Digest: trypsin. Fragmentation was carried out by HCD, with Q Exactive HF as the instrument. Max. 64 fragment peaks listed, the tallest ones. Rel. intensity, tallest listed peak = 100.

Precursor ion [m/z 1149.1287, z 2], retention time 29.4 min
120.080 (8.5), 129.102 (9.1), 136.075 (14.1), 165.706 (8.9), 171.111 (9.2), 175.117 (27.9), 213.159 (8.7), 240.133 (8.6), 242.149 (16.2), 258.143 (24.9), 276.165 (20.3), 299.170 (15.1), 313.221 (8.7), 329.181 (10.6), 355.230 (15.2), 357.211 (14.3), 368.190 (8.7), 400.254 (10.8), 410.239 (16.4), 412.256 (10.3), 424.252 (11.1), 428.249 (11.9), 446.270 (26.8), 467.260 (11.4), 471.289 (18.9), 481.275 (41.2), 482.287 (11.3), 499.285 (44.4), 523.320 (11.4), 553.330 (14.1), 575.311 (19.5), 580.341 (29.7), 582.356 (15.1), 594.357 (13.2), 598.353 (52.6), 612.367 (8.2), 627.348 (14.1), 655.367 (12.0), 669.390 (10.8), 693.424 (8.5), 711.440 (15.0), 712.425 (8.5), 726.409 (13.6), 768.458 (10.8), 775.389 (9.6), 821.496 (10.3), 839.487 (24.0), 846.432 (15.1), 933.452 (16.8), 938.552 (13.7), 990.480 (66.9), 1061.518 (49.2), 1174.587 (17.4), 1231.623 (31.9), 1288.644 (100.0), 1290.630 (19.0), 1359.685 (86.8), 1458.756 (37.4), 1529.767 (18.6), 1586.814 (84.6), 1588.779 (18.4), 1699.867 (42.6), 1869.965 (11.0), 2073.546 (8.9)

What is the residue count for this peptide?
26 residues long.

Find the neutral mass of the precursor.
It is 2296.243 Da, since (m/z − 1.00728) × 2 gives that value.

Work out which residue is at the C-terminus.
Arginine (R)

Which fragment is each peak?
175.117 = y1 +R | 276.165 = y2 +T | 446.270 = y4 +GL | 575.311 = y5 +E | 775.389 = y7 +AE | 846.432 = y8 +A | 933.452 = y9 +S | 990.480 = y10 +G | 1061.518 = y11 +A | 1174.587 = y12 +L | 1231.623 = y13 +G | 1288.644 = y14 +G | 1359.685 = y15 +A | 1458.756 = y16 +V | 1529.767 = y17 +A | 1586.814 = y18 +G | 1699.867 = y19 +I | 1869.965 = y21 +AV | 258.143 = b3 +GSI | 357.211 = b4 +V | 428.249 = b5 +A | 499.285 = b6 +A | 598.353 = b7 +V | 711.440 = b8 +I | 768.458 = b9 +G | 839.487 = b10 +A | 938.552 = b11 +V | 240.133 = b3-H2O | 410.239 = b5-H2O | 481.275 = b6-H2O | 580.341 = b7-H2O | 693.424 = b8-H2O | 821.496 = b10-H2O | 400.254 = a5 | 471.289 = a6 | 171.111 = internal VA | 213.159 = internal IV | 242.149 = internal VAA | 299.170 = internal GAVA | 329.181 = internal LAGS | 355.230 = internal IVAA

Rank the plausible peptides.
1) GSIVAAVIGAVAGGLAGSAAEEGLTR (prob. 0.99)

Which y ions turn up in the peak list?
y1, y2, y4, y5, y7, y8, y9, y10, y11, y12, y13, y14, y15, y16, y17, y18, y19 and y21.